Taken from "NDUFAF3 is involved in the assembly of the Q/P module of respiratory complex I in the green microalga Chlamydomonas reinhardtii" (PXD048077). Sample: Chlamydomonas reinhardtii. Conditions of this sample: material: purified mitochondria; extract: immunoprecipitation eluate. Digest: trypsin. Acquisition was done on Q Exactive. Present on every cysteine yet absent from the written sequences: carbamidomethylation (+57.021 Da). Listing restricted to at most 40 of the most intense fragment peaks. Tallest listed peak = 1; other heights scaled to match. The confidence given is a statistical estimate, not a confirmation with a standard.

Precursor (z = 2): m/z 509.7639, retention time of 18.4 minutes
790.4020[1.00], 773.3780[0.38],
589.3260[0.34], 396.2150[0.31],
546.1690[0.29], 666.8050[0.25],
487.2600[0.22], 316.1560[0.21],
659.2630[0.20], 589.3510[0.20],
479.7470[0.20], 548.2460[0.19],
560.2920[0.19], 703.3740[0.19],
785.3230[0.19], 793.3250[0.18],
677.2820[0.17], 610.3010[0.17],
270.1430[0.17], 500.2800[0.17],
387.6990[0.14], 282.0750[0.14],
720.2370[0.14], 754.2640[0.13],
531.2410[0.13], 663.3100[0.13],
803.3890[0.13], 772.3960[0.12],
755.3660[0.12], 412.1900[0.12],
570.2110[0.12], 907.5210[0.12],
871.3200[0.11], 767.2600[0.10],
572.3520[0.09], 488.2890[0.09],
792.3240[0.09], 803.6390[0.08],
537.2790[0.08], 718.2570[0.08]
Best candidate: DISNTIEAR (0.99)
Mods: none | Chemical formula: C41H71N13O17 | Monoisotopic mass: 1017.5091 Da | Precursor error: +4.1 ppm | Share of listed intensity explained: 36% | Bonds covered: 5 of 8 | Protein match: Uncharacterized protein (CHLRE_16g668350v5, A8ISL9) | Position in protein: 193-201 | Protein's organism: Chlamydomonas reinhardtii | Precursor neutral mass: 1017.513 Da | Order taken from the database: D1-I2, I6-E7, A8-R9
Peaks accounted for: 790.40 -> y7+; 773.38 -> b7+; 589.33 -> y5+; 316.16 -> b3+; 703.37 -> y6+; 531.24 -> b5+; 772.40 -> y7-H2O+; 755.37 -> b7-H2O+; 412.19 -> b4-H2O+; 488.29 -> y4+